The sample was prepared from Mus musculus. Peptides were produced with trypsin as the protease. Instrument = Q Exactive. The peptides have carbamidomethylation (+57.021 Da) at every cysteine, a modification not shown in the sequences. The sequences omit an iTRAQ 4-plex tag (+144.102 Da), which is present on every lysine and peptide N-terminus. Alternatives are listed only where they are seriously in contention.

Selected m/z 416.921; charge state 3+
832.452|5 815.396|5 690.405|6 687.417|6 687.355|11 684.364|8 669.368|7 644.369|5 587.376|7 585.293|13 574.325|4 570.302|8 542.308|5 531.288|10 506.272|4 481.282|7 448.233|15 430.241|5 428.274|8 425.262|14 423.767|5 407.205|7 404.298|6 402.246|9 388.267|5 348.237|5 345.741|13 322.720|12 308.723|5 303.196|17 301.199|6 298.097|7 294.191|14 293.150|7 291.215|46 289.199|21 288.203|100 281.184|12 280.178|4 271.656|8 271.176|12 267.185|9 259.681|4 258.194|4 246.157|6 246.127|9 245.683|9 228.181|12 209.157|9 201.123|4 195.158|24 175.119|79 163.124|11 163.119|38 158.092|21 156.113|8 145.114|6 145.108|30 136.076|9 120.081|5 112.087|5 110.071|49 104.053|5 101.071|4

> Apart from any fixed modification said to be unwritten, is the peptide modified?
None.

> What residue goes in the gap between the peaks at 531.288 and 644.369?
The peaks are 113.081 apart, matching leucine or isoleucine (L/I) with residue mass 113.084.

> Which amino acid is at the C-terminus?
Arginine, R.

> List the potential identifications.
KTSIQDLR (99%)

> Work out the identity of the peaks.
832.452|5 [y7] 815.396|5 [unassigned] 690.405|6 [unassigned] 687.417|6 [unassigned] 687.355|11 [unassigned] 684.364|8 [unassigned] 669.368|7 [unassigned] 644.369|5 [y5] 587.376|7 [b3-H2O] 585.293|13 [unassigned] 574.325|4 [unassigned] 570.302|8 [unassigned] 542.308|5 [unassigned] 531.288|10 [y4] 506.272|4 [unassigned] 481.282|7 [b6++] 448.233|15 [unassigned] 430.241|5 [unassigned] 428.274|8 [unassigned] 425.262|14 [unassigned] 423.767|5 [b5++] 407.205|7 [unassigned] 404.298|6 [unassigned] 402.246|9 [unassigned] 388.267|5 [unassigned] 348.237|5 [unassigned] 345.741|13 [unassigned] 322.720|12 [unassigned] 308.723|5 [unassigned] 303.196|17 [b3++] 301.199|6 [unassigned] 298.097|7 [unassigned] 294.191|14 [b3-H2O++] 293.150|7 [unassigned] 291.215|46 [unassigned] 289.199|21 [unassigned] 288.203|100 [y2] 281.184|12 [unassigned] 280.178|4 [unassigned] 271.656|8 [unassigned] 271.176|12 [y2-NH3] 267.185|9 [unassigned] 259.681|4 [b2++] 258.194|4 [unassigned] 246.157|6 [unassigned] 246.127|9 [unassigned] 245.683|9 [unassigned] 228.181|12 [unassigned] 209.157|9 [b1++] 201.123|4 [unassigned] 195.158|24 [unassigned] 175.119|79 [y1] 163.124|11 [unassigned] 163.119|38 [unassigned] 158.092|21 [y1-NH3] 156.113|8 [unassigned] 145.114|6 [unassigned] 145.108|30 [tag ion] 136.076|9 [unassigned] 120.081|5 [unassigned] 112.087|5 [imm. R-NH3] 110.071|49 [unassigned] 104.053|5 [unassigned] 101.071|4 [imm. Q]

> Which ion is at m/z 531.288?
m/z 531.288, ion y4, the last 4 residues (QDLR), charge 1+.

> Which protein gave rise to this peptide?
Adhesion G-protein coupled receptor G2 (Adgrg2, Q8CJ12), residues 818 to 825.